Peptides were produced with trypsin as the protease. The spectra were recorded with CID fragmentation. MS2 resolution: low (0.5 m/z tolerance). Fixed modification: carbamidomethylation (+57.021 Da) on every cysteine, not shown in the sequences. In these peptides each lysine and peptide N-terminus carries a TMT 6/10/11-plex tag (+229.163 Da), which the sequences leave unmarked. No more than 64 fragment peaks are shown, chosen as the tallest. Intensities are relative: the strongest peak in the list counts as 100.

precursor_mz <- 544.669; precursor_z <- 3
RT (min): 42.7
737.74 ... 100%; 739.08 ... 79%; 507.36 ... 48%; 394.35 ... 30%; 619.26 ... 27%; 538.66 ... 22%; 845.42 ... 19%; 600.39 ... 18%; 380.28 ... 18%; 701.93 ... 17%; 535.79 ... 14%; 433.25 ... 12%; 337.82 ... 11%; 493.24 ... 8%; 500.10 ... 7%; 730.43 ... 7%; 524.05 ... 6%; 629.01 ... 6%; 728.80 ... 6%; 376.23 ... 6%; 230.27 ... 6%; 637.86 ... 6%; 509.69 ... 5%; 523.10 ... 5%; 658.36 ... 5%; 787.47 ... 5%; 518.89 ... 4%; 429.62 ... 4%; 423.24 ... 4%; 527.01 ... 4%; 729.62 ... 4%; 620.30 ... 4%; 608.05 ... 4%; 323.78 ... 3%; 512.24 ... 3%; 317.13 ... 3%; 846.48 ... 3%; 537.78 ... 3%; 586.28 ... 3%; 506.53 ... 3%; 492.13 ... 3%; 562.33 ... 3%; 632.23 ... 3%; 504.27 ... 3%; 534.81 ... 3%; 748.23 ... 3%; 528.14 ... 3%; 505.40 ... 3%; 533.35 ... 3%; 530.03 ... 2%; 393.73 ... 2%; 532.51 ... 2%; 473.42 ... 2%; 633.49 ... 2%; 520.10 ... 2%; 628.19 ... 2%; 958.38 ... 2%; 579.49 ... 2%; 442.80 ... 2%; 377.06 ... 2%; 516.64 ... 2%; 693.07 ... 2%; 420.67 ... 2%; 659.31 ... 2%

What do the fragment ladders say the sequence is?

The precursor ion (m/z 544.669, charge 3+) has a neutral mass of 1630.985 Da.

y series read C-terminus first; origin at water plus a proton (19.018):
y1 376.23: +357.21 = K(+229.16)
y2 433.25: +57.02 = G
y3 562.33: +129.08 = E
y4 619.26: +56.93 = G
y5 748.23: +128.97 = E
y6 845.42: +97.19 = P
Mass difference, last y ion to MH+: 786.57 = a gap, not read here

Starting from a proton (1.007), the b series reads from the N-terminus:
b1 317.13: +316.12 = S with the terminal +229.16
b3 787.47: +470.34 = a gap, perhaps K(+229.16) + L/I

Result: S{470.34}PEGEGK, incomplete where a mass is shown.

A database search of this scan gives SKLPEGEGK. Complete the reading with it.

Gap 470.34 -> K[TMT6plex]L (470.342)
The whole peptide comes to 1630.986 Da, against 1630.985 measured.

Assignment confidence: 0.99
Fragment matches: y1 (376.23) | y2 (433.25) | y3 (562.33) | y4 (619.26) | y5 (748.23) | y6 (845.42) | y6 2+ (423.24) | y8 2+ (658.36) | b1 (317.13) | b2 2+ (337.82) | b3 (787.47) | b3 2+ (394.35) | b5 2+ (507.36) | b6 2+ (535.79) | b7 2+ (600.39) | b8 2+ (629.01) | p-H2O 3+ (538.66) | y1 isotope (377.06) | y4 isotope (620.30) | y6 isotope (846.48)